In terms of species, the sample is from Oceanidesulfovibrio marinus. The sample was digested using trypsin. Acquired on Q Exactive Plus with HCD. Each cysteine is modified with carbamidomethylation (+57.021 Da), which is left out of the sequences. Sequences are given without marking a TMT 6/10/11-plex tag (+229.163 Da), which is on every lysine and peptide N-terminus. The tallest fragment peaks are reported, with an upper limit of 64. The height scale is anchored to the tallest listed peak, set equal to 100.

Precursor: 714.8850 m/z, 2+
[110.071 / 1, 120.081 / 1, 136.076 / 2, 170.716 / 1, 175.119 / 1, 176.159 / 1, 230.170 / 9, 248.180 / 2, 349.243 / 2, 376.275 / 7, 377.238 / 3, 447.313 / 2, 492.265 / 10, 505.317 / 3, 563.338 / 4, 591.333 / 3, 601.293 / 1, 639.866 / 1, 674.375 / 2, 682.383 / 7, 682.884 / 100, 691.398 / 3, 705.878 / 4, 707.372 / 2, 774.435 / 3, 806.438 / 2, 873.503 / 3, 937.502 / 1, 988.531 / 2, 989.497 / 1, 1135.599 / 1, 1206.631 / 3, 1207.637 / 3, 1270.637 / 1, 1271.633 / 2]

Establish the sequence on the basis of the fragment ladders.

The precursor at m/z 714.8850 with charge 2+ has a neutral mass of 1427.755 Da.

Reading from the C-terminal end, the y series starts at water plus a proton (19.018):
y1 376.275: +357.257 = K(+229.16)
y2 505.317: +129.042 = E
y3 691.398: +186.081 = W
y5 937.502: +246.104 = a mass that would fit M(+15.99) + V
From the final y ion to the whole peptide (MH+): 491.26 = a mass that would fit D + F, or M + M, after taking off the terminal +229.16

b series, reading in from the N-terminus, initial value a proton (1.007):
b1 377.238: +376.231 = F with the terminal +229.16
b2 492.265: +115.027 = D
b3 591.333: +99.068 = V

From b 591.333, y 691.398 and the neutral mass: 147.04 = M(+15.99)

Matched peptide: FDVM[Oxidation]WEK. Calculated mass: 1427.752 Da.

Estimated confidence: secure
Ion assignments:
* 376.28 = y1
* 505.32 = y2
* 691.40 = y3
* 937.50 = y5
* 377.24 = b1
* 492.27 = b2
* 591.33 = b3
* 674.38 = y3-NH3
* 774.44 = y4-CH4SO
* 873.50 = y5-CH4SO
* 988.53 = y6-CH4SO
* 989.50 = b6-CH4SO
* 349.24 = a1
* 563.34 = a3
* 682.88 = prec-CH4SO 2+
* 705.88 = prec-H2O 2+
* 120.08 = imm. F
* 230.17 = cleaved tag